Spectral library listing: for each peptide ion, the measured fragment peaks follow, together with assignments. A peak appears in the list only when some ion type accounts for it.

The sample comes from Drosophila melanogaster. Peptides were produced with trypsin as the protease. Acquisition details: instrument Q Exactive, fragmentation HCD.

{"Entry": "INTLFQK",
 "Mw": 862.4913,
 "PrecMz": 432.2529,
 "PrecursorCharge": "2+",
 "peakList": [[120.081, 7672, "imm(F)"], [129.102, 9458, "y1-H2O"], [130.086, 4192, "y1-NH3"], [147.113, 9999, "y1"], [211.107, 2516, "b2-NH3"], [228.134, 3353, "b2"], [257.161, 2832, "y2-H2O"], [258.144, 4927, "y2-NH3"], [275.171, 3833, "y2"], [311.171, 2741, "b3-H2O"], [329.182, 2732, "b3"], [422.240, 7891, "y3"], [636.375, 5015, "y5"], [733.392, 4319, "y6-NH3"], [750.412, 7423, "y6"]]}
Estimated probability: 0.99

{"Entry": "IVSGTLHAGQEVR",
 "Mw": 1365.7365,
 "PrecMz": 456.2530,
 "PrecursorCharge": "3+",
 "peakList": [[102.055, 1141, "imm(E)"], [110.072, 5297, "imm(H)"], [158.092, 562, "y1-NH3"], [175.119, 2641, "y1"], [181.108, 535, "internal HA-CO"], [185.165, 9999, "a2"], [209.103, 883, "internal HA"], [213.160, 2019, "b2"], [223.155, 436, "internal LH-CO"], [228.097, 1368, "internal SGT-H2O"], [246.108, 2496, "internal SGT"], [251.150, 755, "internal LH"], [274.187, 4033, "y2"], [398.706, 4880, "y7++"], [450.244, 448, "parent-H2O+++"], [496.765, 428, "y9-H2O++"], [505.773, 518, "y9++"], [534.281, 897, "y10++"], [568.797, 611, "y11-H2O++"], [577.800, 3918, "y11++"], [588.310, 5102, "y5"], [627.336, 1236, "y12++"], [659.347, 9237, "y6"], [779.378, 526, "y7-NH3"], [796.405, 6352, "y7"], [909.487, 1017, "y8"]]}
Estimated probability: 0.99

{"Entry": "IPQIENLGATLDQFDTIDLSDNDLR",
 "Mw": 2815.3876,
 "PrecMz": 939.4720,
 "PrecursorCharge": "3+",
 "peakList": [[101.071, 1827, "imm(Q)"], [120.081, 4814, "imm(F)"], [175.119, 2348, "y1"], [187.144, 1998, "internal TL-CO"], [215.139, 1477, "internal TL"], [217.082, 1226, "internal DT"], [226.119, 1715, "internal PQ"], [229.118, 1126, "internal LD"], [244.092, 2210, "internal EN"], [288.203, 7929, "y2"], [330.166, 1874, "internal TLD"], [339.202, 2563, "b3"], [346.140, 1476, "internal FDT-H2O"], [357.177, 1182, "internal IEN"], [364.150, 850, "internal FDT"], [468.247, 1640, "internal PQIE"], [517.273, 3322, "y4"], [581.331, 1112, "b5"], [632.299, 2082, "y5"], [678.346, 864, "b6-NH3"], [695.371, 2895, "b6"], [719.331, 6357, "y6"], [808.457, 2020, "b7"], [832.416, 5288, "y7"], [865.477, 1079, "b8"], [936.518, 1946, "b9"], [947.442, 9999, "y8"], [1019.551, 2710, "b10-H2O"], [1037.561, 1633, "b10"], [1060.526, 3120, "y9"], [1161.575, 2350, "y10"], [1265.674, 1137, "b12"], [1276.604, 3134, "y11"], [1423.674, 1053, "y12"]]}
Estimated probability: 0.99

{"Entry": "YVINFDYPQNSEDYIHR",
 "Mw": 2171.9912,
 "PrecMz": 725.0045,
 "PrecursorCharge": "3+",
 "peakList": [[120.081, 711, "imm(F)"], [136.076, 9999, "imm(Y)"], [175.119, 1715, "y1"], [200.139, 334, "internal IN-CO"], [226.118, 1551, "internal PQ"], [228.134, 1814, "internal IN"], [234.123, 816, "internal NF-CO"], [235.144, 8241, "a2"], [262.118, 2069, "internal NF"], [263.103, 319, "internal FD"], [263.139, 3974, "b2"], [295.150, 326, "y2-NH3"], [312.177, 1415, "y2"], [340.161, 622, "internal PQN"], [377.145, 1816, "internal NFD"], [425.261, 637, "y3"], [572.756, 509, "y9-NH3++"], [588.325, 1791, "y4"], [621.285, 657, "y10-NH3++"], [629.794, 3088, "y10++"], [703.353, 1291, "y5"], [711.327, 697, "y11++"], [711.826, 786, "y11++ iso1"], [832.395, 854, "y6"], [919.424, 1286, "y7"], [1016.445, 467, "y8-NH3"], [1033.469, 2137, "y8"], [1144.497, 615, "y9-NH3"], [1161.528, 579, "y9"], [1241.560, 593, "y10-NH3"], [1258.581, 3791, "y10"]]}
Estimated probability: 0.99

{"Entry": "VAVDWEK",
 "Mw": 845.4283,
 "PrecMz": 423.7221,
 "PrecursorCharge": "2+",
 "peakList": [[102.055, 2167, "imm(E)"], [129.102, 5756, "y1-H2O"], [130.086, 3452, "y1-NH3"], [143.118, 9999, "a2"], [147.113, 6772, "y1"], [159.091, 5698, "imm(W)"], [171.113, 6625, "b2"], [258.144, 2717, "y2-H2O"], [276.155, 2580, "y2"], [286.139, 1456, "internal AVD"], [302.113, 1743, "internal DW"], [316.127, 1479, "internal WE"], [401.179, 1315, "internal VDW"], [462.234, 5039, "y3"], [577.262, 3867, "y4"], [676.328, 5668, "y5"], [747.366, 6591, "y6"]]}
Estimated probability: 0.99